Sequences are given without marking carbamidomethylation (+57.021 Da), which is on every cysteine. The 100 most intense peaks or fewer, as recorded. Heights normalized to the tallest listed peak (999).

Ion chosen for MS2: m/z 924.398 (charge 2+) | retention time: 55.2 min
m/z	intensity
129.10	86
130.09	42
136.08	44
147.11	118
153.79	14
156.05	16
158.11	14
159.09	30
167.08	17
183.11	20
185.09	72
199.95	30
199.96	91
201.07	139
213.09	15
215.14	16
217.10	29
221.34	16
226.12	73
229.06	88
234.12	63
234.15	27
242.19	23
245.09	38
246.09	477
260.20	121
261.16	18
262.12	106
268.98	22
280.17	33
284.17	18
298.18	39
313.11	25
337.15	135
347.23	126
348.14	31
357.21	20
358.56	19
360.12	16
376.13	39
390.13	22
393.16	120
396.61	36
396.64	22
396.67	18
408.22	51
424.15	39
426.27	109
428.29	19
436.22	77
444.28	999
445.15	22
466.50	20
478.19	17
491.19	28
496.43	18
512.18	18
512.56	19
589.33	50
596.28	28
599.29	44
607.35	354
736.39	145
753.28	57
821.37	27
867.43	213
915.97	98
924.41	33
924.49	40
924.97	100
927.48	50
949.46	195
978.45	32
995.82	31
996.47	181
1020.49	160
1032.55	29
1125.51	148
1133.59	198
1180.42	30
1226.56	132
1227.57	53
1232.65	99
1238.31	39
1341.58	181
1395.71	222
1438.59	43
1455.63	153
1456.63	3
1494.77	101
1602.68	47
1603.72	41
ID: MNFNDTEEMEYPSLK - firm
Elemental formula: C79H118N18O29S2
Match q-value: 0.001
Protein: (R)-2-hydroxyglutaryl-CoA dehydratase subunit beta (hgdB, A0A0B7GRP3)
Measured neutral mass: 1846.781 Da
Order not shown by the fragments: M1-N2
Peak annotations: 147.11 [y1], 260.20 [y2], 347.23 [y3], 444.28 [y4], 607.35 [y5], 736.39 [y6], 867.43 [y7], 996.47 [y8], 1125.51 [y9], 1226.56 [y10], 1341.58 [y11], 1455.63 [y12], 246.09 [b2], 393.16 [b3], 129.10 [y1-H2O], 130.09 [y1-NH3], 242.19 [y2-H2O], 426.27 [y4-H2O], 589.33 [y5-H2O], 978.45 [y8-H2O], 229.06 [b2-NH3], 376.13 [b3-NH3], 167.08 [internal-PS-H2O], 185.09 [internal-PS], 234.12 [internal-NF-CO], 262.12 [internal-NF], 280.17 [internal-PSL-H2O], 298.18 [internal-PSL], 390.13 [internal-EEM], 424.15 [internal-MEY], 478.19 [internal-FNDT], 491.19 [internal-NFND], 136.08 [imm Y], 1456.63 [y12 iso1]

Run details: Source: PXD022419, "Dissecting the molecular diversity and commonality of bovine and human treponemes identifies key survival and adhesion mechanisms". Sample conditions: organism: Treponema phagedenis; material: cell pellet. Protease: trypsin. The peptides were measured on Q Exactive.